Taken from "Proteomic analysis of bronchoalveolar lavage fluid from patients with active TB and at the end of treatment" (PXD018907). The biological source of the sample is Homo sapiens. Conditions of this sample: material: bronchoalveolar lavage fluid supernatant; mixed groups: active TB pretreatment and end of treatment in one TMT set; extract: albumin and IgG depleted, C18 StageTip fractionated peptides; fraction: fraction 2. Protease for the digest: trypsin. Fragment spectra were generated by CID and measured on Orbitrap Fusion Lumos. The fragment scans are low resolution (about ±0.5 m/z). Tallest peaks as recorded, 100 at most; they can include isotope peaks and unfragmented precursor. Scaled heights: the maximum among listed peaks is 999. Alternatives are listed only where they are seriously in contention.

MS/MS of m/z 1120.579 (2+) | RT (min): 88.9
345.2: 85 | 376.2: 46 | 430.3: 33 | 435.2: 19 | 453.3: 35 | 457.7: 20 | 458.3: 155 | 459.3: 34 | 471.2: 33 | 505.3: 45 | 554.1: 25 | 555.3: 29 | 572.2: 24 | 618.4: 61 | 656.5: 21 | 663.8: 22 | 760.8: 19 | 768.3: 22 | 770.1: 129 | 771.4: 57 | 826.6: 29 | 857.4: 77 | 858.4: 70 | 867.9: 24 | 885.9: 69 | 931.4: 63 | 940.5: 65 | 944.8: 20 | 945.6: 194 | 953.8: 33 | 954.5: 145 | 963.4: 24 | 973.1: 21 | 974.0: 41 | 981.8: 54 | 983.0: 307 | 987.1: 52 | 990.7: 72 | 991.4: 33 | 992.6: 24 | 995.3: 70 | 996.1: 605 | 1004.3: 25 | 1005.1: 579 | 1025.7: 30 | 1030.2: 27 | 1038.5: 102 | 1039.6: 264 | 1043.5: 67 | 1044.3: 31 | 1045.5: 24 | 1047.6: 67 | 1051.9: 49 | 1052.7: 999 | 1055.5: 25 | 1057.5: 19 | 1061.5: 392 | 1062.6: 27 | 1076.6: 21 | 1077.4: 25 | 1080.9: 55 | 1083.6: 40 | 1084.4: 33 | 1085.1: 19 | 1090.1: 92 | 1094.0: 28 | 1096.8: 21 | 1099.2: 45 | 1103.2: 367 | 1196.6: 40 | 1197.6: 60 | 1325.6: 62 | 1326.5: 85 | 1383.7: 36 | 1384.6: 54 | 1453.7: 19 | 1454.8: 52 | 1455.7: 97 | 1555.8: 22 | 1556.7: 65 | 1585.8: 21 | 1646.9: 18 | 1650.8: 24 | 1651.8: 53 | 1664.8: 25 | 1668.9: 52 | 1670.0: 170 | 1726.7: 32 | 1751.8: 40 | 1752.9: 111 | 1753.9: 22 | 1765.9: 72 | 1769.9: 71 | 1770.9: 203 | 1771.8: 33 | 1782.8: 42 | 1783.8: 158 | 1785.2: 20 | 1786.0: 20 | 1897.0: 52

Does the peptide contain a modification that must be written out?
Yes, the peptide is modified: a TMT 6/10/11-plex tag on the N-terminus.

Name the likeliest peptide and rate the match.
(tmt)-DIPTNSPELEETLTHTIT (99%)

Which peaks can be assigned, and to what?
345.2 [b(1)] | 430.3 [a(2)] | 453.3 [y(4)-H2O] | 458.3 [b(2)] | 459.3 [b(2) M+1] | 471.2 [y(4)] | 572.2 [y(5)] | 656.5 [b(4)] | 768.3 [y(7)-H2O] | 857.4 [b(6)] | 954.5 [b(7)] | 1055.5 [a(8)] | 1061.5 [b(17)++] | 1083.6 [b(8)] | 1084.4 [b(8) M+1] | 1196.6 [b(9)] | 1325.6 [b(10)] | 1383.7 [y(12)] | 1454.8 [b(11)] | 1555.8 [b(12)] | 1650.8 [b(13)-H2O] | 1651.8 [b(13)-NH3] | 1668.9 [b(13)] | 1752.9 [b(14)-NH3] | 1753.9 [b(14)-NH3 M+1] | 1765.9 [y(16)-NH3] | 1769.9 [b(14)] | 1782.8 [y(16)]

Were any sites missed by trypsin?
None were missed.

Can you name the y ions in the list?
y4, y5, y12 and y16.

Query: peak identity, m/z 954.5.
It is b(7) at m/z 954.5: the first 7 residues (DIPTNSP), charge 1+.

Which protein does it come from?
Kininogen-1 (KNG1, P01042), residues 270 to 287.